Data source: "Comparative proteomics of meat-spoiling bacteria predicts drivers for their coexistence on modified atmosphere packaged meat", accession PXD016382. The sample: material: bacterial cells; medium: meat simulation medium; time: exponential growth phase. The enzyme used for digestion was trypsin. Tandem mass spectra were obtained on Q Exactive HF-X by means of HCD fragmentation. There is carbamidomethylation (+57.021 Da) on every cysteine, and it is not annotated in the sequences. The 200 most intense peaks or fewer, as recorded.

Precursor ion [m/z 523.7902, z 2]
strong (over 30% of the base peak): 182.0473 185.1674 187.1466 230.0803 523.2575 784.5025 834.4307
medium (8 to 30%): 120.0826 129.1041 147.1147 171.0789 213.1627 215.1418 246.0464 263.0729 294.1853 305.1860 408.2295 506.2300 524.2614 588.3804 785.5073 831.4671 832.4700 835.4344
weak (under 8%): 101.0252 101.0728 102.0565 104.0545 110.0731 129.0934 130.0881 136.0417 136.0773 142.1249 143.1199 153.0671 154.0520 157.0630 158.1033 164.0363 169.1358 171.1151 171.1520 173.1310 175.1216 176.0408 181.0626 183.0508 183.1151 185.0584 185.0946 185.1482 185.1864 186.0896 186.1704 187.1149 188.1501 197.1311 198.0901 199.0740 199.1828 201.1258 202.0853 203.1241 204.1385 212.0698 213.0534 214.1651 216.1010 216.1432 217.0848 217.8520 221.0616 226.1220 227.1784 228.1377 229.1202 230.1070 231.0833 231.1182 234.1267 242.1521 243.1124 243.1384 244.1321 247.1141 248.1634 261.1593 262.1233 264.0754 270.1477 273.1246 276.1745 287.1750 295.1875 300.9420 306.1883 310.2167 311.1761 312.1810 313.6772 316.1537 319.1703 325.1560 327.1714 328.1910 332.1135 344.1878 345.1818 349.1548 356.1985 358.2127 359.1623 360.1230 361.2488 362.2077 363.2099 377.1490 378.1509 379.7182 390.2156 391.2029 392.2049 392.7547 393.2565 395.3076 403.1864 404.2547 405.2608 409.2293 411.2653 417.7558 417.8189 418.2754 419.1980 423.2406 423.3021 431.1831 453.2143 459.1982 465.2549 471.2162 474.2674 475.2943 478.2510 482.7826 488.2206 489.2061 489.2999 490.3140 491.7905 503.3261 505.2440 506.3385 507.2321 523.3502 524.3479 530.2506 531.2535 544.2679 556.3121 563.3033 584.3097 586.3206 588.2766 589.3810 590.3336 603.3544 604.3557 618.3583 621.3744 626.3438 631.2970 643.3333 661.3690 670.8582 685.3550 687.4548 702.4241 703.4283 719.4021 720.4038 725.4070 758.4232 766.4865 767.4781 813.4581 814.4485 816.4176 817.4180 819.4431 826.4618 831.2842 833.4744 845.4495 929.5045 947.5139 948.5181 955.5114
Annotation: {"147.1147": "y(1) +K", "261.1593": "y(2) +N", "362.2077": "y(3) +T", "475.2943": "y(4) +L", "588.3804": "y(5) +L", "687.4548": "y(6) +V", "784.5025": "y(7) +P", "392.7547": "y(7)^2+", "263.0729": "b(2) +DM(ox)", "360.1230": "b(3) +P", "459.1982": "b(4) +V", "129.1041": "y(1)-H2O", "130.0881": "y(1)-NH3", "244.1321": "y(2)-NH3", "345.1818": "y(3)-NH3", "766.4865": "y(7)-H2O", "767.4781": "y(7)-NH3", "199.0740": "b(2)-CH4SO", "491.7905": "precursor-CH4SO^2+", "104.0545": "imm M", "264.0754": "b(2) M+1", "363.2099": "y(3) M+1", "393.2565": "y(7)^2+ M+1", "589.3810": "y(5) M+1", "785.5073": "y(7) M+1"}
Likeliest peptide: DM(ox)PVLLTNK
Match probability: 0.99
Could also be: none
Formula: C45H79N11O15S
Explained intensity: 15%
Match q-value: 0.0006
Protein match: Cytidine deaminase (CKN69_09740, A0A5F0MD99)
Observed mass: 1045.566 Da
Residues the ladder does not order: D1-M2
Another precursor seems to contribute: TIEVNAGLTK, 2+, precursor 523.31. Ions: b(2) 215.1418, y(2) 248.1634, b(3) 344.1878, y(3) 361.2488, y(6) 603.3544, y(7) 702.4241, y(8) 831.4671